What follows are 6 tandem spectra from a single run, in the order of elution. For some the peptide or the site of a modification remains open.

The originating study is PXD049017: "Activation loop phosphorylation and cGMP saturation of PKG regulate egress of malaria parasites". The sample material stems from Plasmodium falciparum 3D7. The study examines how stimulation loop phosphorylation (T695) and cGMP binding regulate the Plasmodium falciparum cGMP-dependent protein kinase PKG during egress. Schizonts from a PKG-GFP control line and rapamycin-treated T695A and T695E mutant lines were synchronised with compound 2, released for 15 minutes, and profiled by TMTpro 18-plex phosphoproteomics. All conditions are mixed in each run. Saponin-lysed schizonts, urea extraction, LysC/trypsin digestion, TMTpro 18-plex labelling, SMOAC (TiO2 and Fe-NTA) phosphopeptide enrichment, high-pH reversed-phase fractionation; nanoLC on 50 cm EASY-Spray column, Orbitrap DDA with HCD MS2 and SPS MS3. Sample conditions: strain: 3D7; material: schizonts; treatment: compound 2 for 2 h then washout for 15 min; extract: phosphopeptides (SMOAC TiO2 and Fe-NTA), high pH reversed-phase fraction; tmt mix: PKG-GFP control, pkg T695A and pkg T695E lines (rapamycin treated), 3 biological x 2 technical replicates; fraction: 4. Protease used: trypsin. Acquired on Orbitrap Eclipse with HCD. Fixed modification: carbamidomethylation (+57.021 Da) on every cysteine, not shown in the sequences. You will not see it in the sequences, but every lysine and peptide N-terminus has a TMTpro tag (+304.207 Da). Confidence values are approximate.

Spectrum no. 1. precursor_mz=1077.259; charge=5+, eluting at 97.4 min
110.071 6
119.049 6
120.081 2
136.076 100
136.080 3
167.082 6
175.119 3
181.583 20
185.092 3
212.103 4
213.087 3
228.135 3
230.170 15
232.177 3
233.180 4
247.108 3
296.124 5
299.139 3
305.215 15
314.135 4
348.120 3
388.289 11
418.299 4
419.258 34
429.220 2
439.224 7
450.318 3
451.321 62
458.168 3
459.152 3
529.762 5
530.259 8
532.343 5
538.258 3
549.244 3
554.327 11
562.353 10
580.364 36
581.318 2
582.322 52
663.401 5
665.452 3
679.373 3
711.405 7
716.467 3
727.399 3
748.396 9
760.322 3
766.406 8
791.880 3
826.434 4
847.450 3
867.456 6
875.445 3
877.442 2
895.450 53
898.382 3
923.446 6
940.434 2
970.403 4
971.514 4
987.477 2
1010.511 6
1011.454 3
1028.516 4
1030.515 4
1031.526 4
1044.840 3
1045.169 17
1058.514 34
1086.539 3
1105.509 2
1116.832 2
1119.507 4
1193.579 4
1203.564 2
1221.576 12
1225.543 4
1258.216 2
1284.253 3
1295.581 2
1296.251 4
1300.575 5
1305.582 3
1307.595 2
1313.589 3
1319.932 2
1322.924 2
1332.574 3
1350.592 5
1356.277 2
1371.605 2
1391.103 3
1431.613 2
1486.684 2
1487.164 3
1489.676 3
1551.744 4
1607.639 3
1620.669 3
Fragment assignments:
m/z 110.071: immonium H
m/z 136.076: immonium Y
m/z 167.082: internal-PS-H2O
m/z 185.092: internal-PS
m/z 212.103: internal-PN
m/z 213.087: internal-PD
m/z 228.135: internal-LN
m/z 296.124: internal-PSE-H2O
m/z 305.215: tag ion
m/z 314.135: internal-PSE
m/z 419.258: b1+
m/z 451.321: y1+
m/z 529.762: y6-H3PO4++
m/z 530.259: y6-H3PO4++ 13C
m/z 554.327: a2+
m/z 562.353: y2-H2O+
m/z 580.364: y2+
m/z 582.322: b2+
m/z 679.373: b3+
m/z 711.405: y3+
m/z 748.396: b4-H2O+
m/z 766.406: b4+
m/z 826.434: y4+
m/z 867.456: a5+
m/z 877.442: b5-H2O+
m/z 895.450: b5+
m/z 1030.515: a6+
m/z 1031.526: a6+ 13C
m/z 1058.514: b6+
m/z 1193.579: a7+
m/z 1203.564: b7-H2O+
m/z 1221.576: b7+
Candidate: NYPSEYYPNM[+15.9949]DNT[+79.9663]PDRHDAYDGYRGDLYLNSQYS[+79.9663]DMEK picked at isotope +1 - 15% / NYPSEYYPNM[+15.9949]DNT[+79.9663]PDRHDAYDGYRGDLYLNS[+79.9663]QYSDMEK picked at isotope +1 - 10% / NYPSEYYPNM[+15.9949]DNTPDRHDAYDGYRGDLYLNS[+79.9663]QYS[+79.9663]DMEK picked at isotope +1 - 10% / NYPSEYYPNM[+15.9949]DNT[+79.9663]PDRHDAYDGYRGDLYLNSQY[+79.9663]SDMEK picked at isotope +1 - 5% / something else - 60%
Observed mass: 5381.259 Da (M+1 peak)

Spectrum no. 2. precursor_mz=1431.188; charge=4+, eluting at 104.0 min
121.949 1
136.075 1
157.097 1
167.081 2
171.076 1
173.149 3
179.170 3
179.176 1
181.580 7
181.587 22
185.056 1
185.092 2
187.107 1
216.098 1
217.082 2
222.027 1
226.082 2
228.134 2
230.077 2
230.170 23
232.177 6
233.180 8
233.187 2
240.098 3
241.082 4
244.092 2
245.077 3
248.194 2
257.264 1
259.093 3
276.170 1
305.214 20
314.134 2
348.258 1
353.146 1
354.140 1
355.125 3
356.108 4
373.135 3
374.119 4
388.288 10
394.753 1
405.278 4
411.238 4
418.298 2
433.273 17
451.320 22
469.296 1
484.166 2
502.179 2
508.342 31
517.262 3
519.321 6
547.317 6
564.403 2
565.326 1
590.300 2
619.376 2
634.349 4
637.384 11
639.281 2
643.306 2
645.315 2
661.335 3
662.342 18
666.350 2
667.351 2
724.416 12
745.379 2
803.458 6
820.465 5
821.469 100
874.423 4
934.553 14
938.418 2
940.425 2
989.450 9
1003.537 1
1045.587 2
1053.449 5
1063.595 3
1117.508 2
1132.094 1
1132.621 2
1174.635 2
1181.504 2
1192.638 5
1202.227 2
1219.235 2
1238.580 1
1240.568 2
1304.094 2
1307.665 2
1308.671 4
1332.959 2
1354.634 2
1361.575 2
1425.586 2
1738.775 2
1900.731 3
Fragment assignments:
m/z 136.075: immonium Y
m/z 157.097: internal-PS-CO
m/z 167.081: internal-PS-H2O
m/z 185.092: internal-PS
m/z 216.098: internal-DQ-CO
m/z 217.082: internal-SE
m/z 228.134: internal-VQ
m/z 230.077: internal-ND
m/z 241.082: internal-EE-H2O
m/z 244.092: internal-DQ
m/z 245.077: internal-ED
m/z 259.093: internal-EE
m/z 305.214: tag ion
m/z 314.134: internal-PSE
m/z 355.125: internal-EDQ-H2O
m/z 356.108: internal-DEE-H2O
m/z 373.135: internal-EDQ
m/z 374.119: internal-DEE
m/z 405.278: a1+
m/z 411.238: y5++
m/z 433.273: b1+
m/z 451.320: y1+
m/z 502.179: internal-EDQE
m/z 508.342: y2+
m/z 519.321: a2+
m/z 547.317: b2+
m/z 619.376: y3-H2O+
m/z 634.349: a3+
m/z 637.384: y3+
m/z 645.315: b3-NH3+
m/z 662.342: b3+
m/z 724.416: y4+
m/z 745.379: b4-CH4SO+
m/z 803.458: y5-H2O+
m/z 821.469: y5+
m/z 874.423: b5-CH4SO+
m/z 934.553: y6+
m/z 938.418: b5+
m/z 989.450: b6-CH4SO+
m/z 1045.587: y7-H2O+
m/z 1053.449: b6+
m/z 1063.595: y7+
m/z 1117.508: b7-CH4SO+
m/z 1174.635: y8-H2O+
m/z 1181.504: b7+
m/z 1192.638: y8+
m/z 1307.665: y9+
m/z 1308.671: y25+++
m/z 1361.575: b9-CH4SO+
m/z 1425.586: b9+
Candidate: QNDM[+15.9949]EDQEDNEEYKFEEENKEDLLDVQQDEELPSEGK picked at isotope +1 - 75% / QNDM[+15.9949]EDQEDN[+0.9840]EEYKFEEENKEDLLDVQQDEELPSEGK - 5% / QNDM[+15.9949]EDQEDNEEYKFEEEN[+0.9840]KEDLLDVQQDEELPSEGK - 5% / something else - 15%
Taxon: Plasmodium falciparum; Observed mass: 5720.723 Da (M+1 peak)

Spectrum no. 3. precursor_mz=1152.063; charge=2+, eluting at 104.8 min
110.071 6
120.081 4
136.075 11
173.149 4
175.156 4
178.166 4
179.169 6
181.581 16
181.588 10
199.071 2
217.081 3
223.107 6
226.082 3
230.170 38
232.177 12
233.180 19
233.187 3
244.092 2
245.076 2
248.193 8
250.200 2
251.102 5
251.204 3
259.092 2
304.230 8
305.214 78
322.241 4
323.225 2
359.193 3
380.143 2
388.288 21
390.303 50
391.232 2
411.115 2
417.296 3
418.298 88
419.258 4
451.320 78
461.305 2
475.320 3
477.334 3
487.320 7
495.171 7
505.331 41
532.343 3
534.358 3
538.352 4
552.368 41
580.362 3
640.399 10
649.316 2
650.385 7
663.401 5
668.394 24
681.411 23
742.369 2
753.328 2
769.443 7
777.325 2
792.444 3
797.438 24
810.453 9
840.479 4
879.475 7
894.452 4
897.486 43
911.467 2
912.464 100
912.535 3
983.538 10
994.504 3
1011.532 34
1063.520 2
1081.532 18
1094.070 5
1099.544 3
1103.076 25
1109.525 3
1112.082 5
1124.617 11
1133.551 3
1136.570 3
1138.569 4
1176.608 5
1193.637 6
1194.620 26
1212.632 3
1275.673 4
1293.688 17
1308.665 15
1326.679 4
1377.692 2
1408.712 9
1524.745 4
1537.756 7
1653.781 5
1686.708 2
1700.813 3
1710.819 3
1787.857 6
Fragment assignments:
m/z 136.075: immonium Y
m/z 199.071: internal-SE-H2O
m/z 217.081: internal-SE
m/z 223.107: internal-SY-CO
m/z 245.076: internal-ED
m/z 251.102: internal-SY
m/z 259.092: internal-EE
m/z 305.214: tag ion
m/z 380.143: internal-SYE
m/z 390.303: a1+
m/z 418.298: b1+
m/z 451.320: y1+
m/z 477.334: a2+
m/z 487.320: b2-H2O+
m/z 495.171: internal-SYED
m/z 505.331: b2+
m/z 534.358: y2-H2O+
m/z 552.368: y2+
m/z 640.399: a3+
m/z 650.385: b3-H2O+
m/z 663.401: y3-H2O+
m/z 668.394: b3+
m/z 681.411: y3+
m/z 769.443: a4+
m/z 792.444: y4-H2O+
m/z 797.438: b4+
m/z 810.453: y4+
m/z 879.475: y5-H2O+
m/z 894.452: b5-H2O+
m/z 897.486: y5+
m/z 912.464: b5+
m/z 983.538: a6+
m/z 994.504: y6-H2O+
m/z 1011.532: b6+
m/z 1081.532: y7-H3PO4+
m/z 1103.076: precursor-H3PO4++
m/z 1124.617: b7+
m/z 1193.637: b8-H3PO4+
m/z 1194.620: y8-H3PO4+
m/z 1293.688: y9-H3PO4+
m/z 1308.665: b9-H3PO4+
m/z 1408.712: y10-H3PO4+
m/z 1524.745: b11-H3PO4+
m/z 1537.756: y11-H3PO4+
m/z 1653.781: b12-H3PO4+
m/z 1700.813: y12-H3PO4+
m/z 1787.857: y13-H3PO4+
Candidate: ISYEDVLS[+79.9663]DSEETK - 95%
Intensity explained: 76%; Taxon: Plasmodium falciparum; Observed mass: 2302.111 Da; Peptide ends: one end was not made by the enzyme; Stretches of unproven order: S8-D9

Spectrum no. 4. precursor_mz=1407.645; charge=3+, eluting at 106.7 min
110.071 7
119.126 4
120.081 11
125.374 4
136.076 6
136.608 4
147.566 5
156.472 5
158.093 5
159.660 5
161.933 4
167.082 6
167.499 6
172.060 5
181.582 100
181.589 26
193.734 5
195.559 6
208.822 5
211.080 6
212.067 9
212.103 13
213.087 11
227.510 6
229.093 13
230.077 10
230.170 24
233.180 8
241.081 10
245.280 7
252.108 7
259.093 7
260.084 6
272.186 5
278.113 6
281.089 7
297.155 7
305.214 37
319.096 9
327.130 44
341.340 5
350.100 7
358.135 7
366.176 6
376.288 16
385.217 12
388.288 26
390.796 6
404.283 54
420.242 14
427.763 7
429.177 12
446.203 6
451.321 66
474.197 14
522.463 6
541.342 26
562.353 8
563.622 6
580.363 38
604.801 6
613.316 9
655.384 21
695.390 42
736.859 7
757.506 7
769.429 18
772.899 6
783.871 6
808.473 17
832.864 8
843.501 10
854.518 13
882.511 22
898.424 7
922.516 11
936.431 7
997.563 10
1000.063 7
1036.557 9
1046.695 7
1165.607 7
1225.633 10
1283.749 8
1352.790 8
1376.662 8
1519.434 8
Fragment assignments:
m/z 110.071: immonium H
m/z 120.081: immonium F
m/z 305.214: tag ion
m/z 327.130: internal-PND
m/z 358.135: internal-NNE
m/z 376.288: a1+
m/z 385.217: b4++
m/z 404.283: b1+
m/z 451.321: y1+
m/z 474.197: internal-PNDF
m/z 541.342: b2+
m/z 562.353: y2-H2O+
m/z 580.363: y2+
m/z 604.801: b8-NH3++
m/z 613.316: b8++
m/z 655.384: b3+
m/z 695.390: y3+
m/z 769.429: b4+
m/z 808.473: y4+
m/z 854.518: a5+
m/z 882.511: b5+
m/z 922.516: y5+
m/z 1036.557: y6+
m/z 1165.607: y7+
m/z 1225.633: b8+
m/z 1376.662: y9-NH3+
Candidate: VHNNINNDEDNNLPNDFFDS[+79.9663]LNNENNIDEK picked at isotope +2 - 75% / something else - 25%
Observed mass: 4219.913 Da (M+2 peak)

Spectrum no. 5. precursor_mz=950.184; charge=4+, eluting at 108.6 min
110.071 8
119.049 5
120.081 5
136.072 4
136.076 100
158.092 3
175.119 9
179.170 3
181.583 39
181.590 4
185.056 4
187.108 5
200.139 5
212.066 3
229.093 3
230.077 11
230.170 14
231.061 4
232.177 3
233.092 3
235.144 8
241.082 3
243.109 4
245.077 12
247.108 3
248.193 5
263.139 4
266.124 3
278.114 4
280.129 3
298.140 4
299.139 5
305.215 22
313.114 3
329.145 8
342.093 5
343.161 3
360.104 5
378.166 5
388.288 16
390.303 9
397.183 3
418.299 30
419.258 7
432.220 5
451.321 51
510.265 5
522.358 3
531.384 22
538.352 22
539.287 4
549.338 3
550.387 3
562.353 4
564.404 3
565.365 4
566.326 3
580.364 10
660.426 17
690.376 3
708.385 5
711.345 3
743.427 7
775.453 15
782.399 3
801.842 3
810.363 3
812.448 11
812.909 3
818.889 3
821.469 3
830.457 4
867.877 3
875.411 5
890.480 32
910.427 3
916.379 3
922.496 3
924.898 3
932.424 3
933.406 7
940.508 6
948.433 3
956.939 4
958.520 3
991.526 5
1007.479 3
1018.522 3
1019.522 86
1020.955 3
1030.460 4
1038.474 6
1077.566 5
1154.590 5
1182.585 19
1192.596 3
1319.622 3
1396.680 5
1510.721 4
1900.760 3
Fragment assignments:
m/z 110.071: immonium H
m/z 136.076: immonium Y
m/z 229.093: internal-NN
m/z 230.077: internal-DN
m/z 231.061: internal-DD
m/z 235.144: internal-YV-CO
m/z 245.077: internal-ED
m/z 263.139: internal-YV
m/z 266.124: internal-HQ
m/z 278.114: internal-YN
m/z 305.215: tag ion
m/z 329.145: internal-VDN
m/z 342.093: internal-EDD-H2O
m/z 343.161: internal-DNI
m/z 360.104: internal-EDD
m/z 378.166: internal-YVD
m/z 390.303: a1+
m/z 418.299: b1+
m/z 451.321: y1+
m/z 531.384: b2+
m/z 539.287: y6-H3PO4++
m/z 562.353: y2-H2O+
m/z 580.364: y2+
m/z 660.426: b3+
m/z 743.427: y3+
m/z 775.453: b4+
m/z 801.842: y10-NH3++
m/z 810.363: y10++
m/z 812.448: y4-H3PO4+
m/z 875.411: y12-H3PO4++
m/z 890.480: b5+
m/z 910.427: y4+
m/z 940.508: y5-H3PO4+
m/z 956.939: y13-H3PO4++
m/z 991.526: a6+
m/z 1019.522: b6+
m/z 1077.566: y6-H3PO4+
m/z 1154.590: a7+
m/z 1182.585: b7+
m/z 1192.596: y7-H3PO4+
m/z 1396.680: b9+
m/z 1510.721: b10+
Candidate: ILEDDEYVDNIYYNNTNNDHQS[+79.9663]YEK picked at isotope +1 - 95%
Intensity explained: 66%; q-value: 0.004; Taxon: Plasmodium falciparum; Observed mass: 3796.707 Da (M+1 peak); Stretches of unproven order: V8-D9, I11-N15, T16-Q21

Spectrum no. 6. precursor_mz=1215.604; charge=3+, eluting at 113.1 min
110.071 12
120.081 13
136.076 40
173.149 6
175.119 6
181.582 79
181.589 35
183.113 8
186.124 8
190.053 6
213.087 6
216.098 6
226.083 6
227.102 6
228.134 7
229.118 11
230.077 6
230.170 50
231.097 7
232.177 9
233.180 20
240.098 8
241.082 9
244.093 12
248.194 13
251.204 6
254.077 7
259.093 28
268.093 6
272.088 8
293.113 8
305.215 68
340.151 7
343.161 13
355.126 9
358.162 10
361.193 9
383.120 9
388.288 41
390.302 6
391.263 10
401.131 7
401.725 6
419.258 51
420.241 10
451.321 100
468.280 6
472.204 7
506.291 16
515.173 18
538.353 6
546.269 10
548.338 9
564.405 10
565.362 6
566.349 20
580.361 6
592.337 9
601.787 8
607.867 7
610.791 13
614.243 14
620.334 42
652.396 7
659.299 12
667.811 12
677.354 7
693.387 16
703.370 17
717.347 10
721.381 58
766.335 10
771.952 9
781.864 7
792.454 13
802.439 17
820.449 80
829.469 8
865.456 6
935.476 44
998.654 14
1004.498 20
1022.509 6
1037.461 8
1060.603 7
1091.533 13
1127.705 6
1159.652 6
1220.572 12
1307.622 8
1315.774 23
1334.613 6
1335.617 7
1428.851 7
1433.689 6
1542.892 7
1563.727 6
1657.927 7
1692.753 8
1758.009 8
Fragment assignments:
m/z 216.098: internal-NT
m/z 226.083: internal-EN-H2O
m/z 228.134: internal-NL
m/z 229.118: internal-VE
m/z 230.077: internal-DN
m/z 231.097: internal-EE-CO
m/z 241.082: internal-EE-H2O
m/z 244.093: internal-EN
m/z 259.093: internal-EE
m/z 305.215: tag ion
m/z 340.151: internal-VEE-H2O
m/z 343.161: internal-ENV
m/z 358.162: internal-VEE
m/z 391.263: a1+
m/z 419.258: b1+
m/z 451.321: y1+
m/z 472.204: internal-ENVE
m/z 506.291: b2+
m/z 548.338: y2-H2O+
m/z 566.349: y2+
m/z 592.337: a3+
m/z 607.867: y5++
m/z 620.334: b3+
m/z 693.387: a4+
m/z 703.370: b4-H2O+
m/z 721.381: b4+
m/z 771.952: y8++
m/z 792.454: a5+
m/z 802.439: b5-H2O+
m/z 820.449: b5+
m/z 829.469: y9++
m/z 935.476: b6+
m/z 998.654: y3+
m/z 1004.498: b7-H2O+
m/z 1022.509: b7+
m/z 1091.533: b8-H3PO4+
m/z 1220.572: b9-H3PO4+
m/z 1315.774: y6+
m/z 1334.613: b10-H3PO4+
m/z 1335.617: b10-H3PO4+ 13C
m/z 1428.851: y7+
m/z 1433.689: b11-H3PO4+
m/z 1542.892: y8+
m/z 1657.927: y9+
Candidate: NSNTVDSS[+79.9663]ENVEEVVDNLTSEKN[+0.9840]K - 90%
Intensity explained: 55%; Taxon: Plasmodium falciparum; Observed mass: 3643.790 Da; Stretches of unproven order: S8-V15, S20-E21